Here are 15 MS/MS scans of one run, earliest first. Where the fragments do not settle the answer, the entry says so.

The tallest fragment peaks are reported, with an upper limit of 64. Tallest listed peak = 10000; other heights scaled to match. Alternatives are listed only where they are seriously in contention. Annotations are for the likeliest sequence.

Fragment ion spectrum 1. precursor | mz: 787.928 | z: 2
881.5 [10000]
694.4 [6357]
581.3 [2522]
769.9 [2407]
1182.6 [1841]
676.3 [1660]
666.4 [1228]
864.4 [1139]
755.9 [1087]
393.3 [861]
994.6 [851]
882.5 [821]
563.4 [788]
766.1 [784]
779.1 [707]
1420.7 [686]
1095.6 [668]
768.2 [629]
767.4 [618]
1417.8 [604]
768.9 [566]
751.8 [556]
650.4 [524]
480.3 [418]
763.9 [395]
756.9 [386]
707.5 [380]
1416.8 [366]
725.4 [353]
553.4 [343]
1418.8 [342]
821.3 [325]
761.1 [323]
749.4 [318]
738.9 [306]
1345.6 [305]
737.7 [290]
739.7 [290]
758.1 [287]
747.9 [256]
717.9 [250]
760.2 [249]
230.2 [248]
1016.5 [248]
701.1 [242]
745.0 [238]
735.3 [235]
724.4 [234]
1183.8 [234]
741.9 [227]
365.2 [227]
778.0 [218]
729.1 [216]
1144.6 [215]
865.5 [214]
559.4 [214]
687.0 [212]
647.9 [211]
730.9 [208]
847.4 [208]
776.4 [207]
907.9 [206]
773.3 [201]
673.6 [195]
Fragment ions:
* 365.2 = a1
* 393.3 = b1
* 480.3 = b2
* 553.4 = a3
* 559.4 = y4
* 563.4 = b3-H2O
* 581.3 = b3
* 666.4 = a4
* 676.3 = b4-H2O
* 694.4 = b4
* 767.4 = y6-NH3
* 779.1 = parent-H2O^2
* 864.4 = y7-NH3
* 865.5 = y7-NH3 M+1
* 881.5 = y7
* 882.5 = y7 M+1
* 994.6 = y8
* 1016.5 = b7
* 1095.6 = y9
* 1144.6 = b8
* 1182.6 = y10
* 1183.8 = y10 M+1
Plausible peptides:
- (tmt)-YSTLPPQQQQR (confidence 0.99)
Modifications: a TMT 6/10/11-plex tag on the N-terminus
Calculated mass: 1573.8415 Da
Cleavages seen: 6 of 10
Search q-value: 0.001
Organism: Homo sapiens
Neutral mass: 1573.841 Da

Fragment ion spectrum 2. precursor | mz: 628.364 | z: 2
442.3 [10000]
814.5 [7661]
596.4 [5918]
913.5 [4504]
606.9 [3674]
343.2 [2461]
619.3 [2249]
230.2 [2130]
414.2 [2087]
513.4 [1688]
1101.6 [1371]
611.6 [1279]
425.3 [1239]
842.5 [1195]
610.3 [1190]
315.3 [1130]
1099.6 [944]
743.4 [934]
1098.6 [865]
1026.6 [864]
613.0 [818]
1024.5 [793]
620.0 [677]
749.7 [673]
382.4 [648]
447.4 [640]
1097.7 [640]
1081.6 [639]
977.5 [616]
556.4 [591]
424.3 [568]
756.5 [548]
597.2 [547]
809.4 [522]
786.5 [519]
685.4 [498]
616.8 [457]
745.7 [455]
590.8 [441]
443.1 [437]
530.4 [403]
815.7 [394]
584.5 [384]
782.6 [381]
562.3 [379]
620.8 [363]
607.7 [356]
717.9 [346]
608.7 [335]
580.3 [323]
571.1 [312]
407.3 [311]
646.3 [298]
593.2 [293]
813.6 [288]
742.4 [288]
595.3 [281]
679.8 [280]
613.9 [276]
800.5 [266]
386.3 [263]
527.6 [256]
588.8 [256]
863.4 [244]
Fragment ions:
* 315.3 = a1
* 343.2 = b1
* 386.3 = a2
* 414.2 = b2
* 424.3 = y4-H2O
* 425.3 = y4-NH3
* 442.3 = y4
* 443.1 = y4 M+1
* 513.4 = b3
* 610.3 = b4-H2O or y6-H2O
* 619.3 = parent-H2O^2
* 685.4 = b5
* 743.4 = y7
* 786.5 = a6
* 814.5 = b6
* 842.5 = y8
* 913.5 = y9
* 1024.5 = b8
* 1081.6 = b9
Plausible peptides:
- (tmt)-IAVDGEPLGR (confidence 0.99)
Modifications: a TMT 6/10/11-plex tag on the N-terminus
Calculated mass: 1254.7135 Da
Cleavages seen: 7 of 9
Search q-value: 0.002
Organism: Homo sapiens
Neutral mass: 1254.713 Da

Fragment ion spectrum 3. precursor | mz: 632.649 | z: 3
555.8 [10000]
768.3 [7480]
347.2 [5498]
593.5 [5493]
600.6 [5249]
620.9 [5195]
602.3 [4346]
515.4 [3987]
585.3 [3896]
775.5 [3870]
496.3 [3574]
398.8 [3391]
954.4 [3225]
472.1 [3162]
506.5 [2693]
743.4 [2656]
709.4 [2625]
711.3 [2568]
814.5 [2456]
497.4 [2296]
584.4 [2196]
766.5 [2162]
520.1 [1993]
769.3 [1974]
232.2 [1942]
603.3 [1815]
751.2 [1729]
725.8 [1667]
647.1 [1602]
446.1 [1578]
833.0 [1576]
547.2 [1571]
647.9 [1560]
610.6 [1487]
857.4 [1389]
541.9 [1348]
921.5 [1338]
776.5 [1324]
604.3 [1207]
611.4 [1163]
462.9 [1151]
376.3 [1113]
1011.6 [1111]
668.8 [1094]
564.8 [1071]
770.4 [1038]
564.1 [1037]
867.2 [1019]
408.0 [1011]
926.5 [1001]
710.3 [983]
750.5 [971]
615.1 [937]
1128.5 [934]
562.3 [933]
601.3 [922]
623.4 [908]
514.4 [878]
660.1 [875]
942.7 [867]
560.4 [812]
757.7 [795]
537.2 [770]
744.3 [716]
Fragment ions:
* 232.2 = y2
* 347.2 = y3
* 506.5 = b8-H2O^2
* 515.4 = b8^2
* 541.9 = y10^2
* 555.8 = b9-H2O^2
* 560.4 = y5
* 564.8 = b9^2
* 584.4 = b10-H2O^2
* 585.3 = b3
* 593.5 = b10^2
* 660.1 = b11-H2O^2
* 668.8 = b11^2
* 711.3 = y6
* 725.8 = b12^2
* 743.4 = b5
* 744.3 = b5 M+1
* 751.2 = y7-NH3
* 766.5 = b13-H2O^2
* 768.3 = y7
* 769.3 = y7 M+1
* 775.5 = b13^2
* 814.5 = b6
* 833.0 = b14^2
* 867.2 = y8
* 942.7 = b7
* 954.4 = y9
* 1011.6 = b8-H2O
Plausible peptides:
- (tmt)-EILGTAQSVGC(triox)NVDGR (confidence 0.90)
Modifications: a TMT 6/10/11-plex tag on the N-terminus and trioxidation on C11
Calculated mass: 1894.9257 Da
Cleavages seen: 11 of 15
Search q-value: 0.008
Organism: Homo sapiens
Neutral mass: 1894.925 Da

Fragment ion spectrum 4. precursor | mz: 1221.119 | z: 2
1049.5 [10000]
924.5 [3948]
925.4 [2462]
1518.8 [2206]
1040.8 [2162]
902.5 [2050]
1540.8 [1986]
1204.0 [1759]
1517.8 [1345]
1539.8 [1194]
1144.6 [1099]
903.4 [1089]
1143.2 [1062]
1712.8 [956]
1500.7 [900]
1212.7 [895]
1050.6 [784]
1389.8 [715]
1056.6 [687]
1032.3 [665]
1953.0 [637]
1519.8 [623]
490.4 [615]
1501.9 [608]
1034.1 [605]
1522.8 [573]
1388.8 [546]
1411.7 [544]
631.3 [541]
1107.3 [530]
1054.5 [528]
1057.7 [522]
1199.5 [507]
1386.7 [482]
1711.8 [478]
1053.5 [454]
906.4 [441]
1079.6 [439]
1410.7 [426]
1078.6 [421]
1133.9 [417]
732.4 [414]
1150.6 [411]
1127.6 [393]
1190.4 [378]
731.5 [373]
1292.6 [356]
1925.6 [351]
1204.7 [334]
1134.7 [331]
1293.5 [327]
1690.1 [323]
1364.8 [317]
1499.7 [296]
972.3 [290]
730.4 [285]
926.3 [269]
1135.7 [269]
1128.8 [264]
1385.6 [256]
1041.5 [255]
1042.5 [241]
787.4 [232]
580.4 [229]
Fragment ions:
* 490.4 = y2
* 631.3 = b4
* 730.4 = b5
* 732.4 = y4
* 787.4 = b6
* 906.4 = b7-H2O
* 924.5 = b7
* 925.4 = b7 M+1
* 1049.5 = y18^2
* 1053.5 = b8
* 1056.6 = y7
* 1057.7 = y7 M+1
* 1127.6 = y8
* 1128.8 = y8 M+1
* 1150.6 = b10-NH3
* 1385.6 = b12
* 1388.8 = y11
* 1499.7 = y12-H2O
* 1500.7 = y12-NH3
* 1501.9 = y12-NH3 M+1
* 1517.8 = y12
* 1711.8 = y14
Plausible peptides:
- (tmt)-DATNVGDEGGFAPNILENK(tmt), carrying a sodium ion in place of a proton (+21.982 Da) at an undetermined site (confidence 0.90)
Organism: Homo sapiens
Neutral mass: 2440.223 Da

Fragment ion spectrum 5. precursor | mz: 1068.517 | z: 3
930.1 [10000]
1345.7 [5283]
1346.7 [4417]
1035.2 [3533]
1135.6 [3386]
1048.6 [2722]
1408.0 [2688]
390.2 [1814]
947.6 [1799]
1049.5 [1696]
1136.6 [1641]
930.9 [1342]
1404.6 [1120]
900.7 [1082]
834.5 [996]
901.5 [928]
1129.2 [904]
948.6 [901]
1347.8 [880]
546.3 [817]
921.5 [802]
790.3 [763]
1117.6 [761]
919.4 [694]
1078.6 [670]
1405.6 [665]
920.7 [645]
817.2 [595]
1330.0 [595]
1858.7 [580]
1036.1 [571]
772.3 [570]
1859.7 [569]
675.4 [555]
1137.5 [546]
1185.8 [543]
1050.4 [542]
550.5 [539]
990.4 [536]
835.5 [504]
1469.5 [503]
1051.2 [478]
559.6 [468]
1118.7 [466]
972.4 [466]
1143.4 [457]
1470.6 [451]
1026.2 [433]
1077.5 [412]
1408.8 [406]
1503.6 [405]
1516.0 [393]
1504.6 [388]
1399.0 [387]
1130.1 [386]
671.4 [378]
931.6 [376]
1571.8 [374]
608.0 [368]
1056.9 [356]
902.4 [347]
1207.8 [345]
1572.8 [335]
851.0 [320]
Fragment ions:
* 390.2 = y3
* 546.3 = y5
* 671.4 = b4
* 675.4 = y6
* 772.3 = y7-H2O
* 790.3 = y7
* 834.5 = b5
* 835.5 = b5 M+1
* 851.0 = b13^2
* 900.7 = b14^2
* 919.4 = y8
* 930.1 = y17^2
* 947.6 = b6
* 948.6 = b6 M+1
* 972.4 = y9-H2O
* 990.4 = y9
* 1035.2 = y19^2
* 1048.6 = b7
* 1049.5 = b7 M+1
* 1077.5 = y10
* 1078.6 = y20^2
* 1117.6 = b8-H2O
* 1129.2 = y21^2
* 1135.6 = b8
* 1136.6 = b8 M+1
* 1185.8 = y22^2
* 1207.8 = b20^2
* 1345.7 = b10
* 1346.7 = b10 M+1
* 1404.6 = y13
* 1405.6 = y13 M+1
* 1408.0 = b24^2
* 1503.6 = y14
* 1504.6 = y14 M+1
* 1571.8 = b12
* 1572.8 = b12 M+1
* 1858.7 = y17
* 1859.7 = y17 M+1
Plausible peptides:
- (tmt)-VLDNYLTSPLPEEVD(-h2o)ETSAEDEGVSQR (confidence 0.75)
- (tmt)-VLDNYLTSPLPEEVDET(-h2o)SAEDEGVSQR (confidence 0.10)
- (tmt)-VLDNYLTSPLPEEVDE(-h2o)TSAEDEGVSQR (confidence 0.05)
- other (confidence 0.10)
The peaks do not settle the modification site.
Organism: Homo sapiens
Neutral mass: 3202.529 Da

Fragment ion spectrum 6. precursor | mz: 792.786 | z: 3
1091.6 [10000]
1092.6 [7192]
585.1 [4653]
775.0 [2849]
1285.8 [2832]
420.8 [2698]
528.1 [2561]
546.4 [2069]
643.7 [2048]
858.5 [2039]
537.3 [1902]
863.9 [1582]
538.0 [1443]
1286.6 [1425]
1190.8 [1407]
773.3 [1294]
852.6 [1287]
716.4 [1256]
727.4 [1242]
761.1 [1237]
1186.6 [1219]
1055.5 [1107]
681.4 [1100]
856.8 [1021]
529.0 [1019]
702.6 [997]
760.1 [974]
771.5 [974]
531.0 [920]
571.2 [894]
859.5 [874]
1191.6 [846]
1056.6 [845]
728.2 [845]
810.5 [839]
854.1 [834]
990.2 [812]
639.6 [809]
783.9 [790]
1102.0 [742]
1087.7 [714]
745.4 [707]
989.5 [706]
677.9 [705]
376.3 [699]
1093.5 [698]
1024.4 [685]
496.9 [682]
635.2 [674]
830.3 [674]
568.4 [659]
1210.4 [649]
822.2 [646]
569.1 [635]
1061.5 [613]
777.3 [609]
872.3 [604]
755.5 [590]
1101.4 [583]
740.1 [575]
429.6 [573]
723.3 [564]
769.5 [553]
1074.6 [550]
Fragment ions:
* 537.3 = b7^2 or y10-H2O^2
* 546.4 = y10^2
* 568.4 = y5
* 571.2 = b2
* 585.1 = b8-H2O^2
* 643.7 = b9^2 or y12-H2O^2
* 681.4 = y6
* 727.4 = b11^2 or b4-H2O
* 745.4 = b4
* 760.1 = y14^2
* 775.0 = b12-H2O^2
* 783.9 = b12^2
* 810.5 = y7
* 858.5 = b5
* 859.5 = b5 M+1
* 1055.5 = b7-H2O
* 1074.6 = y10-NH3
* 1091.6 = y10
* 1092.6 = y10 M+1
* 1186.6 = b8
* 1190.8 = y11
* 1191.6 = y11 M+1
* 1285.8 = b9
* 1286.6 = b9 M+1
Plausible peptides:
- (tmt)-K(succ)ISSIQSIVPALEIANAHR (confidence 0.90)
Modifications: a TMT 6/10/11-plex tag on the N-terminus and succinylation on K1
Calculated mass: 2375.3375 Da
Cleavages seen: 8 of 18
Organism: Homo sapiens
Neutral mass: 2375.336 Da

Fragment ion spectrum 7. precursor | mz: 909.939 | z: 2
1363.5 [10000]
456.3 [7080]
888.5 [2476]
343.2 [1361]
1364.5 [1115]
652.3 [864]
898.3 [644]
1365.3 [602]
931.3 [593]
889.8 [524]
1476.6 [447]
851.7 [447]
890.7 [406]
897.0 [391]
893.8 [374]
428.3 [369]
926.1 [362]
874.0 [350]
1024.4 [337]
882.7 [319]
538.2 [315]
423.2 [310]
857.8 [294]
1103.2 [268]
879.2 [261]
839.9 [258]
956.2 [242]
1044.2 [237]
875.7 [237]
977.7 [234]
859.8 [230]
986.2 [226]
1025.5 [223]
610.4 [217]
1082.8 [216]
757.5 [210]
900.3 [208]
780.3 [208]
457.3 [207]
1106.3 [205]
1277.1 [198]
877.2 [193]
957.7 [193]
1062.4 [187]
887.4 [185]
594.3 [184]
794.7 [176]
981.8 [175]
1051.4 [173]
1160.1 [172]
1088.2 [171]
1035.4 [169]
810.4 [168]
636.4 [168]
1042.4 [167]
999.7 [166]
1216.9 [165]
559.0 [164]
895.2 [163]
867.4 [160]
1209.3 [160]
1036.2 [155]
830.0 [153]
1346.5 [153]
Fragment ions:
* 343.2 = b1
* 423.2 = y3
* 428.3 = a2
* 456.3 = b2
* 457.3 = b2 M+1
* 538.2 = y4
* 610.4 = b4
* 652.3 = y6
* 757.5 = b5
* 780.3 = y7
* 888.5 = b6
* 931.3 = y8
* 1363.5 = y12
* 1364.5 = y12 M+1
* 1476.6 = y13
Plausible peptides:
- (tmt)-IIPGFMC(triox)QGGDFTR (confidence 0.90)
Modifications: a TMT 6/10/11-plex tag on the N-terminus and trioxidation on C7
Calculated mass: 1817.8643 Da
Cleavages seen: 9 of 13
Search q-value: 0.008
Neutral mass: 1817.863 Da

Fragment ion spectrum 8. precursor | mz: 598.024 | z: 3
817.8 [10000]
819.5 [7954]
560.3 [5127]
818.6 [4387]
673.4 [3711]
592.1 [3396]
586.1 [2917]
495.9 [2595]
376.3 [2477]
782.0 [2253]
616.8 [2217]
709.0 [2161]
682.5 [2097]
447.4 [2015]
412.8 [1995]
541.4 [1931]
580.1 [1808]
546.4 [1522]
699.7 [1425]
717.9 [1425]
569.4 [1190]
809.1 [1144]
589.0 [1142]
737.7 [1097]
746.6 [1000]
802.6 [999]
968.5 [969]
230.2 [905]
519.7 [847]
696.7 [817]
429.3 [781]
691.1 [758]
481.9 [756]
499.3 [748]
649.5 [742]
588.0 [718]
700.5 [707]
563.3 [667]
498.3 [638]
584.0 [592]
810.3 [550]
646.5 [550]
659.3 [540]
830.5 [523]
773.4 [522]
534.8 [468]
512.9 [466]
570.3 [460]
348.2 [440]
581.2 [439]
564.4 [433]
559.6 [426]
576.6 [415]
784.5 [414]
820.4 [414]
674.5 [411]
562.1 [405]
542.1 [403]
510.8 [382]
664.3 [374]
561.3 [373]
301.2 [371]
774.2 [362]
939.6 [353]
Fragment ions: none made
Plausible peptides: not identified
Neutral mass: 1791.050 Da

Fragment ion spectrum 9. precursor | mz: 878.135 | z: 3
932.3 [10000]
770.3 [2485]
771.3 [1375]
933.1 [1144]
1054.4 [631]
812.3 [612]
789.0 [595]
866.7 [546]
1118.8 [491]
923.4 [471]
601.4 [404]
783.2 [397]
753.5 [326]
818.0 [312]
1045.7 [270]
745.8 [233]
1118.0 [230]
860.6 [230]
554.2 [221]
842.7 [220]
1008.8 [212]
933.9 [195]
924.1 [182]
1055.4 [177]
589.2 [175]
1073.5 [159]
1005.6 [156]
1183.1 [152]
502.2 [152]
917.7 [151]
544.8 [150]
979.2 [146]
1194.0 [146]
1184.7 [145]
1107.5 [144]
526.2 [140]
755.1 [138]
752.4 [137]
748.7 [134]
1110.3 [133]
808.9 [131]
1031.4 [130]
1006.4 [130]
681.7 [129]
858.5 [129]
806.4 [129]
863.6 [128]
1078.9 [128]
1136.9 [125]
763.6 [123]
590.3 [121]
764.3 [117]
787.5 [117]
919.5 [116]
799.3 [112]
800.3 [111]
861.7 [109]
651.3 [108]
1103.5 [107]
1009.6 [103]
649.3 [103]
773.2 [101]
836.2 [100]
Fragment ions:
* 601.4 = b9-H2O^2
* 753.5 = b12^2
* 770.3 = y6
* 771.3 = y6 M+1
* 932.3 = b13^2
* 1054.4 = b15^2
* 1118.0 = b16^2
Plausible peptides:
- (tmt)-VYLASLETLDNGK(tmt)PFQESY (confidence 0.99)
Modifications: a TMT 6/10/11-plex tag on the N-terminus and a TMT 6/10/11-plex tag on K13
Calculated mass: 2631.3838 Da
Cleavages seen: 4 of 18
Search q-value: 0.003
Organism: Homo sapiens
Neutral mass: 2631.383 Da

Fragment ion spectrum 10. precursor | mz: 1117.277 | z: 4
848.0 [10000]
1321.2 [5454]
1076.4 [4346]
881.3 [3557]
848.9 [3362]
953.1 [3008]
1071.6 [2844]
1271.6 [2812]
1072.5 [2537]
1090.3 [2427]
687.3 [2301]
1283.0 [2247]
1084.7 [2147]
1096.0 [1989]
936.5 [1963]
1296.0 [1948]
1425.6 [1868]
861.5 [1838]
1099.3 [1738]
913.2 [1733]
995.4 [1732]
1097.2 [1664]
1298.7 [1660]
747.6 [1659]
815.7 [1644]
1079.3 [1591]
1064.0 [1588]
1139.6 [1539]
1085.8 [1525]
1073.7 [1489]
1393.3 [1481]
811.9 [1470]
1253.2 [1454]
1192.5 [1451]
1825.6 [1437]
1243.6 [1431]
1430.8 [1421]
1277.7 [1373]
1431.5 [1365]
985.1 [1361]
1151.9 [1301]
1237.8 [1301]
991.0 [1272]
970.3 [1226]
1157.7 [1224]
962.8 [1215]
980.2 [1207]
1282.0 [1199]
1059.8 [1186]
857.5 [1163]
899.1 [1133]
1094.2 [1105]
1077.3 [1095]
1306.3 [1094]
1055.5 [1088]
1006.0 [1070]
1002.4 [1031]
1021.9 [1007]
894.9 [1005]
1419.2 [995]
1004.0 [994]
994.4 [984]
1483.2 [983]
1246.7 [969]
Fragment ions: none made
Plausible peptides: not identified
Neutral mass: 4465.079 Da

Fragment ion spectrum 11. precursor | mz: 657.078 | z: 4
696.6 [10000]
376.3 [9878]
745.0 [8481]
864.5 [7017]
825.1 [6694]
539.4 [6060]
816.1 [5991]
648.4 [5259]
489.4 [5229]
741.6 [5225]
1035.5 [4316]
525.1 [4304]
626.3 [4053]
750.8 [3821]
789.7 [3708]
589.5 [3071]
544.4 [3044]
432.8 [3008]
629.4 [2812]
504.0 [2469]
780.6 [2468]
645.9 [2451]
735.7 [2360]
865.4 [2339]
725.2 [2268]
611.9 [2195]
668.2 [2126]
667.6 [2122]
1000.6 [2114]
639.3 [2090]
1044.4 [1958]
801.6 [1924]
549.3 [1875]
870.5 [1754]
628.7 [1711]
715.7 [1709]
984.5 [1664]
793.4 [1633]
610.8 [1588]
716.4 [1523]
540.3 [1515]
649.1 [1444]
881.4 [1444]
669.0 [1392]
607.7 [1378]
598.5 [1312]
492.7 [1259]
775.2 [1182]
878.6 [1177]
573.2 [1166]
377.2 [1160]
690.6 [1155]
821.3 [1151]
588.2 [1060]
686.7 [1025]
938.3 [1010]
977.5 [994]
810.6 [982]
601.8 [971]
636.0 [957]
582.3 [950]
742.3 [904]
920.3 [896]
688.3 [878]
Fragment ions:
* 376.3 = y1
* 377.2 = y1 M+1
* 539.4 = y2
* 540.3 = y2 M+1
* 549.3 = b3
* 589.5 = b9^2
* 626.3 = y3
* 645.9 = b10^2
* 741.6 = y4
* 789.7 = y11^2
* 793.4 = b5
* 825.1 = y12^2
* 864.5 = b6
* 865.4 = b6 M+1
* 870.5 = y5
* 878.6 = b14^2
* 881.4 = y13^2
* 977.5 = b7
* 984.5 = y6
* 1000.6 = b16^2
Plausible peptides:
- (tmt)-TAFDEAIAELDTLNEDSYK(tmt) with a sodium ion in place of a proton (+21.982 Da) (unlocalised) (confidence 0.90)
Organism: Homo sapiens
Neutral mass: 2624.283 Da

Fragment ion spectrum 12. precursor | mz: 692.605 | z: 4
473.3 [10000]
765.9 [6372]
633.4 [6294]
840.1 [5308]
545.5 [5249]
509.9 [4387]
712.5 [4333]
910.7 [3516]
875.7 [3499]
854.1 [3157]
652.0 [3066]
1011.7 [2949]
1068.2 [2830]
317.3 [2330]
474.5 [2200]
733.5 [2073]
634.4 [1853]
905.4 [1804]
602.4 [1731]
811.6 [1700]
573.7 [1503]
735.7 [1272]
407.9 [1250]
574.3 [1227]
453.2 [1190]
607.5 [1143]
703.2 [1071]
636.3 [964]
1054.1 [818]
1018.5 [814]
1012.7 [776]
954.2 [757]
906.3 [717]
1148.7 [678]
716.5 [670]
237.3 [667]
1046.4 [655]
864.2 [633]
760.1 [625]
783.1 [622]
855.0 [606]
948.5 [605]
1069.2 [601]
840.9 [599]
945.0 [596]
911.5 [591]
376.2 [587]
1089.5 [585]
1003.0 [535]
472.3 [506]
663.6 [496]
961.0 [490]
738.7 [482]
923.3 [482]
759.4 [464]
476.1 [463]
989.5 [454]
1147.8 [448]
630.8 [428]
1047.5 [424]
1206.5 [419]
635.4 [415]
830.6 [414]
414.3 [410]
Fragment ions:
* 237.3 = y2^2
* 317.3 = y3^2
* 376.2 = y1
* 414.3 = b2
* 453.2 = b6^2
* 473.3 = y2
* 474.5 = y2 M+1
* 509.9 = b7^2
* 545.5 = b8^2
* 602.4 = b10^2
* 633.4 = y3
* 634.4 = y3 M+1
* 652.0 = b11^2
* 716.5 = b12^2
* 733.5 = y10^2
* 783.1 = y11^2
* 811.6 = y12^2
* 840.1 = y13^2
* 854.1 = b14^2
* 875.7 = y14^2
* 905.4 = b6
* 906.3 = b6 M+1
* 910.7 = b15^2
* 945.0 = b16-H2O^2
* 948.5 = y6
* 954.2 = b16^2
* 1011.7 = b17^2
* 1018.5 = b7
* 1068.2 = b18^2
* 1089.5 = b8
Plausible peptides:
- (tmt)-ALNC(cam)C(cam)GLAGGVEQFISDIC(cam)PK(tmt) (confidence 0.99)
Modifications: a TMT 6/10/11-plex tag on the N-terminus, carbamidomethylation on C4, carbamidomethylation on C5, carbamidomethylation on C19 and a TMT 6/10/11-plex tag on K21
Calculated mass: 2766.3909 Da
Cleavages seen: 15 of 20
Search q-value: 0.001
Organism: Homo sapiens
Neutral mass: 2766.391 Da

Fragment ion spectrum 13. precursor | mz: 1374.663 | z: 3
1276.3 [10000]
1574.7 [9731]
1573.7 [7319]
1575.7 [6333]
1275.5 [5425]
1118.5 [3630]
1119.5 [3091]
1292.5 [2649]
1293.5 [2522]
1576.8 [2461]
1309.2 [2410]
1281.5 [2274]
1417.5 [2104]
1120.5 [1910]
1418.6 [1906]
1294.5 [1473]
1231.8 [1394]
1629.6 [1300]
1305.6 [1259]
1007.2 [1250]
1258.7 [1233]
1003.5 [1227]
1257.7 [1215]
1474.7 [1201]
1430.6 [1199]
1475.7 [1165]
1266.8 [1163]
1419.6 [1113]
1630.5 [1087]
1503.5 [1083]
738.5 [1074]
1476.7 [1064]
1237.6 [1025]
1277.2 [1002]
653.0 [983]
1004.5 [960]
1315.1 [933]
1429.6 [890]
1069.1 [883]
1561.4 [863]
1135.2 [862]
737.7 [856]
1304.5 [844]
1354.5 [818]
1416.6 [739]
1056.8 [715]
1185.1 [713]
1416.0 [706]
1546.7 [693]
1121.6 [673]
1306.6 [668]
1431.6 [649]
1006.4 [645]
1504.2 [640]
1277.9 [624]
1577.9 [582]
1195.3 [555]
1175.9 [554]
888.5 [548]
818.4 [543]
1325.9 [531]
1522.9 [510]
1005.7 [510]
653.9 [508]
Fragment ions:
* 818.4 = y21^3
* 888.5 = b6
* 1003.5 = b7
* 1004.5 = b7 M+1
* 1118.5 = b8
* 1119.5 = b8 M+1
* 1231.8 = y32^3
* 1275.5 = y22^2
* 1292.5 = y11
* 1293.5 = y11 M+1
* 1304.5 = b9
* 1416.0 = b23^2
* 1429.6 = y12
* 1474.7 = b11
* 1475.7 = b11 M+1
* 1573.7 = b12
Plausible peptides:
- (tmt)-EAMQQADDWLGVPQVITPEEIIHPDVDEHSVMTY (confidence 0.90)
Modifications: a TMT 6/10/11-plex tag on the N-terminus
Calculated mass: 4120.9601 Da
Cleavages seen: 10 of 33
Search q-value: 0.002
Organism: Homo sapiens
Neutral mass: 4120.967 Da

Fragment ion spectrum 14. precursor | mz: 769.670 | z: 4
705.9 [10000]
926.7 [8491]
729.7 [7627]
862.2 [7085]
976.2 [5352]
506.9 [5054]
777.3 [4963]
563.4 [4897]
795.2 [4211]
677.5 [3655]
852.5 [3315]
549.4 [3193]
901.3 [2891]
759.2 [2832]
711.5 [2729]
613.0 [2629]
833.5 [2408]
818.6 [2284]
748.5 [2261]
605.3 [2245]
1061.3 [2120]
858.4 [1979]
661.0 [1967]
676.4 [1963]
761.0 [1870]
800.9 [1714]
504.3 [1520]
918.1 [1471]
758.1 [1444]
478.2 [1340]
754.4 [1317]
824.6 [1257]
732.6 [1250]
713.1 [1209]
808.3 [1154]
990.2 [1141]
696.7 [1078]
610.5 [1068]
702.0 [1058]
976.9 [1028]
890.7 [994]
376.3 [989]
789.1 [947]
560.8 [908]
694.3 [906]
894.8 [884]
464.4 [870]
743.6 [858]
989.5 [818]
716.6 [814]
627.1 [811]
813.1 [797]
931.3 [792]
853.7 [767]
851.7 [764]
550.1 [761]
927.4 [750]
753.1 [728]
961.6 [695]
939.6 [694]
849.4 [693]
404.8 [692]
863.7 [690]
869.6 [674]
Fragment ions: none made
Plausible peptides: none found
Neutral mass: 3074.651 Da

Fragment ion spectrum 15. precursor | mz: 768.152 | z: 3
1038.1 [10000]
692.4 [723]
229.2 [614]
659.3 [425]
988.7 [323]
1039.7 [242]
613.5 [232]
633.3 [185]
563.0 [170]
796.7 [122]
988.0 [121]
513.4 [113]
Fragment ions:
* 229.2 = y2
* 613.5 = b10^2
* 1038.1 = b18^2
Plausible peptides:
- (tmt)-QLASGLLLVTGPLVLNRVPL (confidence 0.60)
- other (confidence 0.40)
Neutral mass: 2301.434 Da

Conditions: Sample organism: Homo sapiens. The sample: fraction: 18. Proteins were subjected to digestion with trypsin. The mass spectrometer used was Orbitrap Fusion Lumos, with CID as the fragmentation method. Expect fragment mass errors of up to 0.5 m/z.